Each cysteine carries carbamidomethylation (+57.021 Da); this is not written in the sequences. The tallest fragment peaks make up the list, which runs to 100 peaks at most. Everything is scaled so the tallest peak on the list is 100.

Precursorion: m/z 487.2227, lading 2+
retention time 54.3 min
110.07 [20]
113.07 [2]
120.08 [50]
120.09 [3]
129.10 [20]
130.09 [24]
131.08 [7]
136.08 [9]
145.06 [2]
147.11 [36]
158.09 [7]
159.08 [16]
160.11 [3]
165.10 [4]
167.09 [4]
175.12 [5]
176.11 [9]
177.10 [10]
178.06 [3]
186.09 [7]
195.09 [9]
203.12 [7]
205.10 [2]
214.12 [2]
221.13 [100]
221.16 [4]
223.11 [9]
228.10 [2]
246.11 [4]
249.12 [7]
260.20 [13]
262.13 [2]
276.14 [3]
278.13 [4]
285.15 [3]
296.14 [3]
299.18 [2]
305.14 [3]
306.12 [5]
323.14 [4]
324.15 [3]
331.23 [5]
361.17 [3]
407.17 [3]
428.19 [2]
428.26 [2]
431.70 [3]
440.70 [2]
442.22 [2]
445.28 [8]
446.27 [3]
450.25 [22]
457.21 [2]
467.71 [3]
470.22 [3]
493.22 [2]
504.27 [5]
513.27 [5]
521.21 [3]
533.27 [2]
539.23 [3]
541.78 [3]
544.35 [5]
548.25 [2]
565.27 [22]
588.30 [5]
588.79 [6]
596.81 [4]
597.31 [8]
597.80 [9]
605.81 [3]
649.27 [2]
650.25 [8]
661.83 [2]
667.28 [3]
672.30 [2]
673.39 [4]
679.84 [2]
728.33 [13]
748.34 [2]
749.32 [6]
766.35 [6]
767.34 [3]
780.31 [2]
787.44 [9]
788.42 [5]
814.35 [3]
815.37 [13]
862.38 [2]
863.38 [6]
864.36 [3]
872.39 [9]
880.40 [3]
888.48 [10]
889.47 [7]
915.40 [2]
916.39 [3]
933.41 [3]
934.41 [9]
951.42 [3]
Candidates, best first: {"TGSYDGFAR": 0.99}
Modifications: none; Explained intensity: 26%
Ion assignments: 120.08 (Imm-F), 450.25 (y4), 565.27 (y5), 159.08 (b2), 815.37 (y7), 728.33 (y6), 136.08 (Imm-Y), 872.39 (y8), 158.09 (y1-NH3), 131.08 (a2), 175.12 (y1), 246.11 (b3), 276.14 (internal GFA), 548.25 (y5-NH3), 228.10 (b3-H2O), 428.19 (y8-NH3^2+)

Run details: The sample under study is from Mus musculus. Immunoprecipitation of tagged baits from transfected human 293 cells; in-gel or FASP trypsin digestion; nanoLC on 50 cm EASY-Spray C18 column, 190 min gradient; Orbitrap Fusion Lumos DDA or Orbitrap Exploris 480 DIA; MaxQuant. The peptides result from digestion with trypsin. The fragments were produced by HCD.